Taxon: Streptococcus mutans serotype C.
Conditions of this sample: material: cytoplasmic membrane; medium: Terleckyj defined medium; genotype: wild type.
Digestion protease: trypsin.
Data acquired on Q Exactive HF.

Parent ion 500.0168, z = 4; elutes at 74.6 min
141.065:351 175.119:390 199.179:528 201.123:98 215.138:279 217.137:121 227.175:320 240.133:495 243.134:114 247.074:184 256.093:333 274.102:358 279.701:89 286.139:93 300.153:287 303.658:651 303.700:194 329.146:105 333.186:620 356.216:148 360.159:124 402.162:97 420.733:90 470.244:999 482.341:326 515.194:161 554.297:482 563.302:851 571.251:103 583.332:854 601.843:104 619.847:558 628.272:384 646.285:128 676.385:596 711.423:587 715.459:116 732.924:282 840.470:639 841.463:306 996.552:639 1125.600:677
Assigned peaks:
175.119 → y1
333.186 → y3
470.244 → y4
583.332 → y5
711.423 → y6
356.216 → y6²⁺
840.470 → y7
420.733 → y7²⁺
996.552 → y9
1125.600 → y10
563.302 → y10²⁺
619.847 → y11²⁺
676.385 → y12²⁺
732.924 → y13²⁺
402.162 → b5
646.285 → b7
554.297 → y10-H2O²⁺
515.194 → b6-H2O
628.272 → b7-H2O
199.179 → internal II-CO
215.138 → internal IE-CO
227.175 → internal II
243.134 → internal IE
247.074 → internal DM
256.093 → internal GTD-H2O
274.102 → internal GTD
286.139 → internal EGV
300.153 → internal IEG
360.159 → internal DMI
Top candidate: GAGTDMIIIEGVEKLHGTR [99%]
Modified residues: none
Precursor mass error: -1.5 ppm
Intensity explained: 79%
Order not shown by the fragments: G1-D5, G11-V12, G17-T18